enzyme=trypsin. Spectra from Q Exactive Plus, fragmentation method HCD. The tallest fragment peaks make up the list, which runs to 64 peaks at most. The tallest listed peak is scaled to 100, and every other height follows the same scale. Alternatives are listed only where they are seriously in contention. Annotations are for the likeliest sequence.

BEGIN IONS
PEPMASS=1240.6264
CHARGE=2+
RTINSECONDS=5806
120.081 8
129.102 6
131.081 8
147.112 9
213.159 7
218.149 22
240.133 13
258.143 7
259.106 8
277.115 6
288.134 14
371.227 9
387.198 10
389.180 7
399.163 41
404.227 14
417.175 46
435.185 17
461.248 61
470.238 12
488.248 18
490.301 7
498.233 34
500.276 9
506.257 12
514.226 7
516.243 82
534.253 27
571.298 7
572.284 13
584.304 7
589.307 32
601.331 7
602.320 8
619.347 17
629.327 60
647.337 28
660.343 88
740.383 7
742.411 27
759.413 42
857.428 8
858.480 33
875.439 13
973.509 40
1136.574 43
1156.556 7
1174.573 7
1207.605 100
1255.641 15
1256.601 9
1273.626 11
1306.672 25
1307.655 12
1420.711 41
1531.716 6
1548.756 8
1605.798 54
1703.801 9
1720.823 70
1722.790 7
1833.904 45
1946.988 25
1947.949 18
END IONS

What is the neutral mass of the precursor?
2479.238 Da = 2 × (m/z − 1.00728).

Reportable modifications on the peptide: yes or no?
Negative.

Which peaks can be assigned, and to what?
m/z 147.112: y1 +K
m/z 218.149: y2 +A
m/z 404.227: y3 +W
m/z 461.248: y4 +G
m/z 589.307: y5 +Q
m/z 660.343: y6 +A
m/z 759.413: y7 +V
m/z 858.480: y8 +V
m/z 973.509: y9 +D
m/z 1136.574: y10 +Y
m/z 1207.605: y11 +A
m/z 1306.672: y12 +V
m/z 1420.711: y13 +N
m/z 1605.798: y15 +GQ
m/z 1720.823: y16 +D
m/z 1833.904: y17 +L
m/z 1946.988: y18 +L
m/z 277.115: b2 +EF
m/z 435.185: b4 +GT
m/z 534.253: b5 +V
m/z 647.337: b6 +L
m/z 875.439: b8 +LD
m/z 1174.573: b11 +GQN
m/z 1273.626: b12 +V
m/z 129.102: y1-H2O
m/z 387.198: y3-NH3
m/z 572.284: y5-NH3
m/z 259.106: b2-H2O
m/z 417.175: b4-H2O
m/z 516.243: b5-H2O
m/z 629.327: b6-H2O
m/z 742.411: b7-H2O
m/z 857.428: b8-H2O
m/z 1156.556: b11-H2O
m/z 1256.601: b12-NH3
m/z 506.257: a5
m/z 213.159: int(VL)
m/z 240.133: int(GTV-H2O)
m/z 258.143: int(GTV)
m/z 371.227: int(GTVL)
m/z 120.081: imm F

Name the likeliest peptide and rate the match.
EFGTVLLDGQNVAYDVVAQGWAK
ID confidence: 99%
Other contenders: none found

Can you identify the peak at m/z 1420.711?
The ion observed at m/z 1420.711 is y13. It represents the last 13 residues (NVAYDVVAQGWAK), charge 1+.